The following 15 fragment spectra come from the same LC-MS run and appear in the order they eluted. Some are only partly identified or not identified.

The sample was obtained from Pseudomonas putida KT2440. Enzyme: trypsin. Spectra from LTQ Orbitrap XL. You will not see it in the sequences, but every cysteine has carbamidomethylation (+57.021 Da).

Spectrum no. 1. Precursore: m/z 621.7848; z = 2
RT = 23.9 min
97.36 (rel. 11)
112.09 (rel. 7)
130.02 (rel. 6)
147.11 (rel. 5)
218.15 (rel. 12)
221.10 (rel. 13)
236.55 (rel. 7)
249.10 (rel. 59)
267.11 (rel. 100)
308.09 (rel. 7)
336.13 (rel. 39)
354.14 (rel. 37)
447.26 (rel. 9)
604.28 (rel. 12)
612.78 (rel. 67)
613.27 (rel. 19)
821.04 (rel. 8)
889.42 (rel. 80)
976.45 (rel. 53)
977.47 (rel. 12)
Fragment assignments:
- y1, 147.11
- y2, 218.15
- b2-H2O, 249.10
- b2, 267.11
- b3-H2O, 336.13
- b3, 354.14
- y4, 447.26
- precursor-H2O++, 612.78
- precursor-NH3++, 613.27
- y8, 889.42
ID: EHSPDTETQAK [high, 99%]

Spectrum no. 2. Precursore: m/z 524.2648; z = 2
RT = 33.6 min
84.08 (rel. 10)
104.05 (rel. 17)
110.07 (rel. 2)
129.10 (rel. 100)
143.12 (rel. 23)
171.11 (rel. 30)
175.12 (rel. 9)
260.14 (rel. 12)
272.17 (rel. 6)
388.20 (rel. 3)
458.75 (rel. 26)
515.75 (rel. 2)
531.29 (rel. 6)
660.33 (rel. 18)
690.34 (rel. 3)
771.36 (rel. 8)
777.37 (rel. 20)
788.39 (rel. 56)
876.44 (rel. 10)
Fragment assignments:
- K-NH3 immonium, 84.08
- M immonium, 104.05
- y1, 175.12
- b2, 260.14
- b3, 388.20
- y7++, 458.75
- precursor-NH3++, 515.75
- y4, 531.29
- y5, 660.33
- y6-NH3, 771.36
- y6, 788.39
ID: MKQENLER [high, 99%]

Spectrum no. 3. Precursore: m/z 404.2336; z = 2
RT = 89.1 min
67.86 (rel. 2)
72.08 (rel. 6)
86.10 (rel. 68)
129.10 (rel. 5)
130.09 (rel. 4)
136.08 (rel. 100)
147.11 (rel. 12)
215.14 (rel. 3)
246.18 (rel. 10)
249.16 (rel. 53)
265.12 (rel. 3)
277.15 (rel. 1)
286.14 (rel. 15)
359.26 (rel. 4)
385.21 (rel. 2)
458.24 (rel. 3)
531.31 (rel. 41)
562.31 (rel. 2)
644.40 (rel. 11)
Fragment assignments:
- V immonium, 72.08
- L/I immonium, 86.10
- y1-H2O, 129.10
- y1-NH3, 130.09
- Y immonium, 136.08
- y1, 147.11
- y2, 246.18
- a2, 249.16
- b2, 277.15
- internal IGD, 286.14
- y3, 359.26
- internal GDIV, 385.21
- y5, 531.31
- y6, 644.40
ID: YIGDIVK [high, 99%]

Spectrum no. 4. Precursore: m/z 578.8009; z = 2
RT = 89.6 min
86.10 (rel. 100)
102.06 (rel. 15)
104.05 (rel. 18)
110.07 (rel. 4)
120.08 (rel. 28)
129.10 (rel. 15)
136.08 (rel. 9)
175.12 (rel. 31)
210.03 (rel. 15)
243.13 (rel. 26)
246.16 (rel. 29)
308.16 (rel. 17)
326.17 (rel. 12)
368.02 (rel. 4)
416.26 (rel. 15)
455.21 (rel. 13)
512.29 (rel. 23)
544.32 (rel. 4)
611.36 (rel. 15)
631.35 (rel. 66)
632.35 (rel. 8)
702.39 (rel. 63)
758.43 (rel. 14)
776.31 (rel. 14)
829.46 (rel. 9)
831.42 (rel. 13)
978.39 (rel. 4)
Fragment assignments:
- L/I immonium, 86.10
- E immonium, 102.06
- y1, 175.12
- internal LE, 243.13
- y2, 246.16
- b3-H2O, 308.16
- b3, 326.17
- y4, 416.26
- b4, 455.21
- y5, 544.32
- y6, 631.35
- y7, 702.39
- y8, 831.42
ID: [Gln->pyro-Glu]-QTLEASQAVAR [high, 99%]

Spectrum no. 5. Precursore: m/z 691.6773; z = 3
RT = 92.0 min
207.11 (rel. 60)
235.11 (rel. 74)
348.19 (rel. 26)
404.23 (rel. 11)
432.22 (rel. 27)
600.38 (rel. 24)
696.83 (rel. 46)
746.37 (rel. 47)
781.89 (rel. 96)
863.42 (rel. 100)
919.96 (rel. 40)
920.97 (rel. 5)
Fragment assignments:
- a2, 207.11
- b2, 235.11
- b3, 348.19
- y12++, 696.83
- y13++, 746.37
- y14++, 781.89
- y15++, 863.42
- y16++, 919.96
ID: AYLYAVAQACDRGETTRK [fairly high, 90%]

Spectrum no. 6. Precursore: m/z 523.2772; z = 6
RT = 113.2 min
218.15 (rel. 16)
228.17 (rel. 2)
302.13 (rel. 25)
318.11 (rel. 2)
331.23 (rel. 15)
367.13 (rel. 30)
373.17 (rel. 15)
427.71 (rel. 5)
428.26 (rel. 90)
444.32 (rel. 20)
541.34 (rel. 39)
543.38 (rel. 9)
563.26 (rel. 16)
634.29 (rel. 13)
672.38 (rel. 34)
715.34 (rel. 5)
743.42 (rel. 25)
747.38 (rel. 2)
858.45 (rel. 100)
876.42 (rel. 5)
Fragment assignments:
- y2, 218.15
- y3, 331.23
- b4, 367.13
- b8++, 427.71
- y4, 444.32
- y5, 543.38
ID: GGHDPYKVYAAYHQAVNHKEQPTVILAK [low, 60%]

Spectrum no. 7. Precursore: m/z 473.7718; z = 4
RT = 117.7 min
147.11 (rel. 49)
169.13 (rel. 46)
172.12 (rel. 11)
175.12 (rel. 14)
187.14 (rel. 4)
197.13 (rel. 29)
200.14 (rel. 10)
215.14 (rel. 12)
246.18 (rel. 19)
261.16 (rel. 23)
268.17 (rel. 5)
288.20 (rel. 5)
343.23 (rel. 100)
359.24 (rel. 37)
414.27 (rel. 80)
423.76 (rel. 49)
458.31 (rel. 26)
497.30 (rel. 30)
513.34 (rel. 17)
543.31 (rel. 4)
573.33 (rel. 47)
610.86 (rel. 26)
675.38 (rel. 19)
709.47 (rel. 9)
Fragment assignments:
- y1, 147.11
- y3++, 172.12
- a2, 187.14
- b2-H2O, 197.13
- internal AK, 200.14
- b2, 215.14
- y2, 246.18
- b3-H2O, 268.17
- y3, 343.23
- b4, 414.27
- b8++, 423.76
- b9++, 497.30
- b5, 513.34
- y5, 543.31
- b11++, 610.86
- b12++, 675.38
ID: LTAKVPVHFINEEAPVK [high, 99%]

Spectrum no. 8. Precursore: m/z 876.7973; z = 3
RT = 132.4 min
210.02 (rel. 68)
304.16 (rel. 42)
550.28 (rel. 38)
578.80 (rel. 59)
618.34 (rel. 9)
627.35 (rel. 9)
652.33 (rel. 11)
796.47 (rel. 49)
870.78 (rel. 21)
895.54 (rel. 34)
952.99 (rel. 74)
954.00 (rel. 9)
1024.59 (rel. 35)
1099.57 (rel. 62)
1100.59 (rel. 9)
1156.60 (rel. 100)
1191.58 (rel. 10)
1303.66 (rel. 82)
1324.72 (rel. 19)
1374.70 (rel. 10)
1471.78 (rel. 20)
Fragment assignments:
- y10++, 550.28
- y11++, 578.80
- b11-H2O++, 618.34
- b11++, 627.35
- y12++, 652.33
- b7, 796.47
- precursor-NH3+++, 870.78
- b8, 895.54
- b9, 1024.59
- y10, 1099.57
- y11, 1156.60
- b22++, 1191.58
- y12, 1303.66
- b12, 1324.72
- y13, 1374.70
- b13, 1471.78
ID: LREVVAQVEQTAFGPAQNEKGEVK picked at isotope +1 [fairly high, 90%]

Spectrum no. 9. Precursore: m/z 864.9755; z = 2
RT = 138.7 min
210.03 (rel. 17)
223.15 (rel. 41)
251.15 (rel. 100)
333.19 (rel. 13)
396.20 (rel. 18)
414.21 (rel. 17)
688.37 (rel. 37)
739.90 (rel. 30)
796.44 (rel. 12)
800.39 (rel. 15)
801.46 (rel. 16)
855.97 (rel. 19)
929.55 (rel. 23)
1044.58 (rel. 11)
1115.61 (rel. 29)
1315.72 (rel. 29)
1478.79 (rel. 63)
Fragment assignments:
- a2, 223.15
- b2, 251.15
- y3, 333.19
- b3-H2O, 396.20
- b3, 414.21
- y8, 688.37
- y15++, 739.90
- y16++, 796.44
- b7, 800.39
- y9, 801.46
- precursor-H2O++, 855.97
- y10, 929.55
- y11, 1044.58
- y12, 1115.61
- y14, 1315.72
- y15, 1478.79
ID: HLYSLADKLGAAVGASR [high, 99%]

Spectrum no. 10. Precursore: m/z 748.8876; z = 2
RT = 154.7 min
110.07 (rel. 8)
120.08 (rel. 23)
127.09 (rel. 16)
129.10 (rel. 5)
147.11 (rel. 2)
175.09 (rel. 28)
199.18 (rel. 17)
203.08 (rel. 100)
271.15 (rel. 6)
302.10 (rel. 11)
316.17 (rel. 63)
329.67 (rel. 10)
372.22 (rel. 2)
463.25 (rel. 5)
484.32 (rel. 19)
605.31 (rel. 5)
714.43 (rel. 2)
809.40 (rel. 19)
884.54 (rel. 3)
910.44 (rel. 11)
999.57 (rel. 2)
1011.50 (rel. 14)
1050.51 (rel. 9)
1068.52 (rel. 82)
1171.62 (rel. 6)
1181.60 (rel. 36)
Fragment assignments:
- F immonium, 120.08
- y1-H2O, 129.10
- y1, 147.11
- a2, 175.09
- b2, 203.08
- b3, 316.17
- y5, 605.31
- y7, 809.40
- y8, 910.44
- y9, 1011.50
- y10-H2O, 1050.51
- y10, 1068.52
- y11, 1181.60
ID: AMIIGTTGFTVEEK [high, 99%]

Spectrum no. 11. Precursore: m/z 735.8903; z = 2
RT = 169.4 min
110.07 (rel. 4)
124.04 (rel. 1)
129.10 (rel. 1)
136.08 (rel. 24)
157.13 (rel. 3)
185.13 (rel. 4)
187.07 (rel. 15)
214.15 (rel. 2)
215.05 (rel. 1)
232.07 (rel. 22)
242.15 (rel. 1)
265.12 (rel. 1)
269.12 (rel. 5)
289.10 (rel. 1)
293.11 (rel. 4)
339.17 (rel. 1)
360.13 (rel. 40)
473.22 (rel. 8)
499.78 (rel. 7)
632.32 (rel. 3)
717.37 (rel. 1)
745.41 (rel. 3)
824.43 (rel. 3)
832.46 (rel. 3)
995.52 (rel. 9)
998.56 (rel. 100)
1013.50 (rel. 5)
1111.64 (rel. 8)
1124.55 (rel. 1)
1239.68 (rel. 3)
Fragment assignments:
- internal LA-CO, 157.13
- internal LA, 185.13
- internal QL-CO, 214.15
- b2, 232.07
- internal QL, 242.15
- internal CQ, 289.10
- b3, 360.13
- b4, 473.22
- y10++, 499.78
- y7, 745.41
- y10, 998.56
- y11, 1111.64
- y12, 1239.68
ID: ACQLPGVELLASGR [fairly high, 90%]

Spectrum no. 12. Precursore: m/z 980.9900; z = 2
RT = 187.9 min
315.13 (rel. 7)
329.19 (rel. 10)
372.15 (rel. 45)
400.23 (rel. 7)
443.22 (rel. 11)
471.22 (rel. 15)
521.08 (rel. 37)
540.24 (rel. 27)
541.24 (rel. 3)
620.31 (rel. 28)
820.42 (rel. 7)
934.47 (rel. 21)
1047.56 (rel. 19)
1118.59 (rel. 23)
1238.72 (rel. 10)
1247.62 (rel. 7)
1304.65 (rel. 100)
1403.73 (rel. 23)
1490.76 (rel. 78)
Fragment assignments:
- b3, 315.13
- y3, 329.19
- b4, 372.15
- y4, 400.23
- a5, 443.22
- b5, 471.22
- b6-H2O, 540.24
- y6, 620.31
- y8, 820.42
- y9, 934.47
- y10, 1047.56
- y11, 1118.59
- y12, 1247.62
- y13, 1304.65
- y14, 1403.73
- y15, 1490.76
ID: DAQGVSVGEALNSIGYAGPR [high, 99%]

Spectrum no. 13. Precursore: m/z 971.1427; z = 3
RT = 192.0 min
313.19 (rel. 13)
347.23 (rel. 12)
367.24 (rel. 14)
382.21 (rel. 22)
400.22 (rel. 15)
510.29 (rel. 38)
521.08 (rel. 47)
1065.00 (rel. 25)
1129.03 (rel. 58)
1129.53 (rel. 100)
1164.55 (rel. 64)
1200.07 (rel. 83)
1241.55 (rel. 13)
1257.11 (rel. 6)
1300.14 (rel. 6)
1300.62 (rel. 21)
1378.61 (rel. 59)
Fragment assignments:
- b3, 313.19
- y3, 347.23
- b4-H2O, 382.21
- b4, 400.22
- y4, 510.29
- y19++, 1065.00
- y21++, 1129.03
- y21++ 13C, 1129.53
- y22++, 1164.55
- y23++, 1200.07
- y11, 1241.55
- y12, 1378.61
ID: LAQSLAAGASFGQFAIHEDDSVADYSLK [fairly high, 90%]

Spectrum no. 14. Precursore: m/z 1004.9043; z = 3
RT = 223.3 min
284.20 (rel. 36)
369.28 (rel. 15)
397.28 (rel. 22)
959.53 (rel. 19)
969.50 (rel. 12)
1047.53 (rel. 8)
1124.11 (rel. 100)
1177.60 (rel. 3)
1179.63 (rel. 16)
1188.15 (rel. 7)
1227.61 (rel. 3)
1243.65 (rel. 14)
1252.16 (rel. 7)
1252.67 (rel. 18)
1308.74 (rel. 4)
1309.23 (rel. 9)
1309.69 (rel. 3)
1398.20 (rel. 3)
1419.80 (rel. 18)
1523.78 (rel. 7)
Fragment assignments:
- b3, 284.20
- a4, 369.28
- b4, 397.28
- y10, 959.53
- y18++, 969.50
- y21++, 1124.11
- y22-NH3++, 1179.63
- y22++, 1188.15
- y23-NH3++, 1243.65
- y23++, 1252.16
- y23++ 13C, 1252.67
- y24++, 1308.74
- y14, 1419.80
ID: LIGLLQQPIVFENQPLHIGASIGVAQTR [fairly high, 90%]

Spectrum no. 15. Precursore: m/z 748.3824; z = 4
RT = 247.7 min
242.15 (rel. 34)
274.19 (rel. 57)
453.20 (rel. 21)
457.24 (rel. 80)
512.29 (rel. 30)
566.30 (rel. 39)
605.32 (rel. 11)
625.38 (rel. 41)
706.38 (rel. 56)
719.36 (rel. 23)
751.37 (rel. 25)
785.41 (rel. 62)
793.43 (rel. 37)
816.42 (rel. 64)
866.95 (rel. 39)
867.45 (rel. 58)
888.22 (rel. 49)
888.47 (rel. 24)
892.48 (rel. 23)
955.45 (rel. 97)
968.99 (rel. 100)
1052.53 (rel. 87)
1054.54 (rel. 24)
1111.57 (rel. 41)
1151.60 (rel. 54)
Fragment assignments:
- b4, 453.20
- b5, 566.30
- b6-H2O, 605.32
- y12++, 706.38
- b7, 751.37
- y14++, 785.41
- y15++, 866.95
- y15++ 13C, 867.45
- b9, 955.45
- y17++, 968.99
- y9, 1052.53
- b10, 1054.54
- b11, 1111.57
- y10, 1151.60
ID: DSHLIGQFGVGFYSAFIVADKVDVYSR [fairly high, 90%]